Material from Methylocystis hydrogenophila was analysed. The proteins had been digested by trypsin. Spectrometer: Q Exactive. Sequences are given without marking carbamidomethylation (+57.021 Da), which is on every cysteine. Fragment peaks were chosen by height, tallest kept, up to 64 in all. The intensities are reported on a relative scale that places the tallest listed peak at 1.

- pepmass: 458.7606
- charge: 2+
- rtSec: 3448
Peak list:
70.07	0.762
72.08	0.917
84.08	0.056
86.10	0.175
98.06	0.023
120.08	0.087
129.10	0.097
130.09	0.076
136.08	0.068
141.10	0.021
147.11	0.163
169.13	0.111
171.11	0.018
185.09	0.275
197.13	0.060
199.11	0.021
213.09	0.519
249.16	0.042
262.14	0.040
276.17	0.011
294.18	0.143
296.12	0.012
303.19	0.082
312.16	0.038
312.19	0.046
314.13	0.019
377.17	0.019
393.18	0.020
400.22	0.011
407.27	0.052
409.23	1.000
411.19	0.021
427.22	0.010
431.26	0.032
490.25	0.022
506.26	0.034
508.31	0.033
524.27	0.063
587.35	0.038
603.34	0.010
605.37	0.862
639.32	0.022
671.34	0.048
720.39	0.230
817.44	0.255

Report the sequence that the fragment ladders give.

Taking the precursor at m/z 458.7606 with its charge of 2+, we get a neutral mass of 915.507 Da.

y-ion ladder, read starting at the C-terminus, from H2O plus a proton (19.018):
y1 147.11: +128.09 = K
y2 294.18: +147.07 = F
y3 407.27: +113.09 = L/I
y4 508.31: +101.04 = T
y5 605.37: +97.06 = P
y6 720.39: +115.02 = D
y7 817.44: +97.05 = P
From the last y ion up to MH+: 99.07 = V

b-ion series, N-terminus onward, starting at 1.007 (a proton):
b2 197.13: +196.12 = tentatively P + V, order unknown
b3 312.16: +115.03 = D

The matched peptide is VPDPTLFK, calculated mass 915.507 Da. Note that the steps do not separate L from I.

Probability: 99%
Interpreted peaks:
70.07,Imm-P
72.08,Imm-V
84.08,Imm-K-NH3
86.10,Imm-L/I
120.08,Imm-F
129.10,y1-H2O
130.09,y1-NH3
147.11,y1
169.13,a2
171.11,int. PT-CO
185.09,int. PD-CO
197.13,b2
199.11,int. PT
213.09,int. PD
276.17,y2-H2O
294.18,y2
296.12,int. DPT-H2O
303.19,y5^2
312.16,b3
312.19,int. PTL
314.13,int. DPT
400.22,y7-H2O^2
407.27,y3
409.23,y7^2
411.19,int. PDPT
427.22,int. DPTL
508.31,y4
524.27,int. PDPTL
587.35,y5-H2O
605.37,y5
671.34,int. PDPTLF
720.39,y6
817.44,y7